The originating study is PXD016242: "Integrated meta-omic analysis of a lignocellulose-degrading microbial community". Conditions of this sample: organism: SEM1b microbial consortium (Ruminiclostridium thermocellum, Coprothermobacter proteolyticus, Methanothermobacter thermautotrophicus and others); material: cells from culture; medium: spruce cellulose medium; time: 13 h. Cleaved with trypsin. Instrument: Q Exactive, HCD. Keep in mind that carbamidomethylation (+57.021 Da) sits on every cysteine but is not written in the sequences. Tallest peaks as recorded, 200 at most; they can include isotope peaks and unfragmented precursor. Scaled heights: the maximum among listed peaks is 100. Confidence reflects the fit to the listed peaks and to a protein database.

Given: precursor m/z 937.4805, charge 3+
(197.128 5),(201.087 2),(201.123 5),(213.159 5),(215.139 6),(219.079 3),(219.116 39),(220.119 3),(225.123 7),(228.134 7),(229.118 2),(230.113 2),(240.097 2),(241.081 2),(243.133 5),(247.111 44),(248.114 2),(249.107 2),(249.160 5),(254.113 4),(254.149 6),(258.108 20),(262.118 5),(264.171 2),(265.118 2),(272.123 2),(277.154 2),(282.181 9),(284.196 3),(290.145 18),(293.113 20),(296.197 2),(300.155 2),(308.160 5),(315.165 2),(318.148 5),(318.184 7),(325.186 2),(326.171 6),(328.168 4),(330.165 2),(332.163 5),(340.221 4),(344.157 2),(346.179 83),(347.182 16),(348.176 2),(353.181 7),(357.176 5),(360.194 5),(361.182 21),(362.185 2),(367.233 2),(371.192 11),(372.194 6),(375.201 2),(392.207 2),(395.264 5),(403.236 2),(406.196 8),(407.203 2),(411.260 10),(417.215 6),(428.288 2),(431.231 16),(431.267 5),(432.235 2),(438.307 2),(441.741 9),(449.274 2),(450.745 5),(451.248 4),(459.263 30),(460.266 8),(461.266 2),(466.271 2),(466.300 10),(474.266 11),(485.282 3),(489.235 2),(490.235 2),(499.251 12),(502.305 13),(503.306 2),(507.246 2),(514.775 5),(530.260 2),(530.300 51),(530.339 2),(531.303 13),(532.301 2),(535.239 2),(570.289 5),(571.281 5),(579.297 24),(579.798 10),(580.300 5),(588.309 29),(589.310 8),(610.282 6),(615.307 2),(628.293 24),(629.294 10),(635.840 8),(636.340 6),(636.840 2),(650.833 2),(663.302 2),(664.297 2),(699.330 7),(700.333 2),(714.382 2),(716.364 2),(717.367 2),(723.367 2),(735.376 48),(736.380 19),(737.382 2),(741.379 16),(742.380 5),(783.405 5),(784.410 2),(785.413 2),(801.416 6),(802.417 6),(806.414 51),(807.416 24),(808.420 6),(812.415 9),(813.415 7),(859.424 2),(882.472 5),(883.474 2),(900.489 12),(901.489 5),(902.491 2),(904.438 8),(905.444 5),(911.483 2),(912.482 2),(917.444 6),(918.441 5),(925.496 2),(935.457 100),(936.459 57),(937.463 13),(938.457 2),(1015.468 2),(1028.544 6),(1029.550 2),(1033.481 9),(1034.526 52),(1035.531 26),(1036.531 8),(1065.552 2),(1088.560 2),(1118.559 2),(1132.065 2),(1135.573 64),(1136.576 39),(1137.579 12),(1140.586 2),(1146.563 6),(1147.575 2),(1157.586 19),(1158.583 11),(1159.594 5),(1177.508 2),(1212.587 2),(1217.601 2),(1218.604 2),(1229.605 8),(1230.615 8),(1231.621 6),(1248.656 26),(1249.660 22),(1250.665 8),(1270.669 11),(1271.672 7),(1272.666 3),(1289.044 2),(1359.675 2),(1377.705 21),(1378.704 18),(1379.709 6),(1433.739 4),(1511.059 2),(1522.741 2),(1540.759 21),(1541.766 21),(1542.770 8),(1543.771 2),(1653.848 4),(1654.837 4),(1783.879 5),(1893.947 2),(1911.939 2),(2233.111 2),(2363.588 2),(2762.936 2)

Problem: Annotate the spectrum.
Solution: 290.145 y2; 361.182 y3; 474.266 y4; 588.309 y5; 735.376 y6; 806.414 y7; 935.457 y8; 1034.526 y9; 1135.573 y10; 1248.656 y11; 1377.705 y12; 1540.759 y13; 1653.848 y14; 247.111 b2; 346.179 b3; 459.263 b4; 530.300 b5; 714.382 b7; 801.416 b8; 900.489 b9; 1028.544 b10; 1157.586 b11; 1270.669 b12; 1433.739 b13; 344.157 y3-NH3; 571.281 y5-NH3; 917.444 y8-H2O; 1522.741 y13-H2O; 1132.065 y20-H2O++; 282.181 b3-CH4SO; 328.168 b3-H2O; 395.264 b4-CH4SO; 466.300 b5-CH4SO; 783.405 b8-H2O; 882.472 b9-H2O; 219.116 a2; 318.184 a3; 431.267 a4; 502.305 a5; 197.128 internal-LT-H2O; 201.087 internal-EA; 201.123 internal-TV; 213.159 internal-VL; 215.139 internal-LT; 225.123 internal-EL-H2O; 228.134 internal-VQ; 229.118 internal-VE; 230.113 internal-QE-CO; 240.097 internal-QE-H2O; 243.133 internal-EL; 249.160 internal-LY-CO; 254.113 internal-PSS-H2O; 258.108 internal-QE; 262.118 internal-FN; 265.118 internal-YE-CO; 272.123 internal-PSS; 277.154 internal-LY; 284.196 internal-VLA; 293.113 internal-YE; 300.155 internal-VEA; 315.165 internal-SVQ; 330.165 internal-TVE; 353.181 internal-QEL-H2O; 357.176 internal-VQE; 371.192 internal-QEL; 375.201 internal-FNI; 406.196 internal-ELY; 499.251 internal-PSSVQ; 507.246 internal-YELT; 535.239 internal-ELYE; 628.293 internal-PSSVQE; 220.119 a2 isotope; 248.114 b2 isotope; 347.182 b3 isotope; 362.185 y3 isotope; 372.194 internal-QEL isotope; 407.203 internal-ELY isotope; 460.266 b4 isotope; 461.266 b4 2nd isotope; 503.306 a5 isotope; 531.303 b5 isotope; 589.310 y5 isotope; 629.294 internal-PSSVQE isotope; 736.380 y6 isotope; 737.382 y6 2nd isotope; 784.410 b8-H2O isotope; 785.413 b8-H2O 2nd isotope; 802.417 b8 isotope; 807.416 y7 isotope; 808.420 y7 2nd isotope; 883.474 b9-H2O isotope; 901.489 b9 isotope; 902.491 b9 2nd isotope; 918.441 y8-H2O isotope; 936.459 y8 isotope; 937.463 y8 2nd isotope; 1029.550 b10 isotope; 1035.531 y9 isotope; 1036.531 y9 2nd isotope; 1136.576 y10 isotope; 1137.579 y10 2nd isotope; 1158.583 b11 isotope; 1159.594 b11 2nd isotope; 1249.660 y11 isotope; 1250.665 y11 2nd isotope; 1271.672 b12 isotope; 1272.666 b12 2nd isotope; 1378.704 y12 isotope; 1379.709 y12 2nd isotope; 1541.766 y13 isotope; 1542.770 y13 2nd isotope; 1543.771 y13 3rd isotope; 1654.837 y14 isotope

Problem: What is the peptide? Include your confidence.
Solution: M[Oxidation]VVLAPSSVQELYELTVEAFNIADR 99%

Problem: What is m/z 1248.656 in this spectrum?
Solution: That peak, m/z 1248.656, is y11: the last 11 residues (LTVEAFNIADR), charge 1+.